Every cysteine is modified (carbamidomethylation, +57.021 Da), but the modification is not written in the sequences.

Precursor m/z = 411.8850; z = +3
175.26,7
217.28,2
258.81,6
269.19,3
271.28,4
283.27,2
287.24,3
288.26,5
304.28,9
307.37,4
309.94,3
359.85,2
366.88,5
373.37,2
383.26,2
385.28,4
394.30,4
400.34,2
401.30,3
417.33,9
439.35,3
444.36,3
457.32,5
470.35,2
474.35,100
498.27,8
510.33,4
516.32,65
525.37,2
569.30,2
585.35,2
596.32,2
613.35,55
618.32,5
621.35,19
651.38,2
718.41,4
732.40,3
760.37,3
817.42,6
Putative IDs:
1) MRIDPFGLER, 99%
Calculated monoisotopic mass: 1232.6336 Da
Matched intensity: 84%
Backbone bonds with an ion: 8 of 9
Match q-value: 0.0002
Measured neutral mass: 1232.633 Da
Residues the ladder does not order: M1-R2
Fragment annotation: y1 (175.26), b4(2+) (258.81), b2-17 (271.28), y2-17 (287.24), b2 (288.26), y2 (304.28), b5(2+) (307.37), y6(2+) (359.85), b3 (401.30), y3 (417.33), y4 (474.35), b4-18 (498.27), b4 (516.32), b5-17 (596.32), b5 (613.35), y5 (621.35), y6 (718.41), b6 (760.37), b7 (817.42)

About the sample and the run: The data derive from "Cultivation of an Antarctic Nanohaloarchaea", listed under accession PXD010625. The study cultivates the Antarctic nanohaloarchaeon Candidatus Nanohaloarchaeum antarcticus and shows it depends on the haloarchaeal host Halorubrum lacusprofundi. Proteomics of an enrichment co-culture rich in the nanohaloarchaeon assessed its metabolic pathways and the very large SPEARE protein. Protein from one culture was separated by gel electrophoresis into molecular-weight slices, and each slice was analysed. Recorded for this sample: run type: fraction series; organism: Candidatus Nanohaloarchaeum antarcticus with Halorubrum lacusprofundi (enrichment co-culture); material: cells (whole cell protein extract); extract: SDS-PAGE gel slice, in-gel trypsin digest; fraction: gel slice below 52 kDa. The digest was prepared with trypsin. Instrument used: Orbitrap Fusion Lumos. Low-resolution MS/MS; allow 0.5 m/z on fragment masses.